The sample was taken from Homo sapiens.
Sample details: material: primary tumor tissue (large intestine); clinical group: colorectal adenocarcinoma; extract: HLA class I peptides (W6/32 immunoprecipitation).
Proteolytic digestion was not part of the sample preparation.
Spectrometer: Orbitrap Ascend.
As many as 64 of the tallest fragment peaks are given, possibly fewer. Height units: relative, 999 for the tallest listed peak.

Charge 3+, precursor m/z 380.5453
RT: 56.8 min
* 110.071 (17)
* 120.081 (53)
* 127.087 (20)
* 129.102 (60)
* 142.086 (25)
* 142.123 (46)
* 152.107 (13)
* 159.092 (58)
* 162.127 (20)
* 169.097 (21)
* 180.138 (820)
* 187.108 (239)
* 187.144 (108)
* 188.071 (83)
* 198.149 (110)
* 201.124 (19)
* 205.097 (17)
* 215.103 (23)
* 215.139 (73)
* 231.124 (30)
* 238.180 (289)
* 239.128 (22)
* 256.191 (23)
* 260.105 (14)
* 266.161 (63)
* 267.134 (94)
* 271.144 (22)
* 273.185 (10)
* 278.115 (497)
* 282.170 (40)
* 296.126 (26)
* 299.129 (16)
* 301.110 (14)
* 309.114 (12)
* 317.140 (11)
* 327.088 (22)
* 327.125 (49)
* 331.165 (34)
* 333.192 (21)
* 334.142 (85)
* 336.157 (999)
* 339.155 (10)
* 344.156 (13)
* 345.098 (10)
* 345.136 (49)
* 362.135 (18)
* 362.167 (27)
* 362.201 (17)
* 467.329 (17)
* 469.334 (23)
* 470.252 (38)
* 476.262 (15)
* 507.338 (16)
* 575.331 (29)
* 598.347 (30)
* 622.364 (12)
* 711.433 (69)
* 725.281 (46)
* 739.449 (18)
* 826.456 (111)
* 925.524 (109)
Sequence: DVVDLKHKW 90%
Modified residues: none; Theoretical neutral mass: 1138.6135 Da; Matched intensity: 15%; Backbone bonds with an ion: 7 of 8; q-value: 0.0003; From protein: t-SNARE domain-containing protein 1 (TSNARE1, Q96NA8); Position in protein: 180-188; Species: Homo sapiens; Order taken from the database: D1-V2
Peak annotations: a2 187.108, y6 826.456, y7 925.524, y5 711.433, imm. W 159.092, y3 470.252, y4 598.347, b2 215.103, y2 333.192, imm. H 110.071, y1 205.097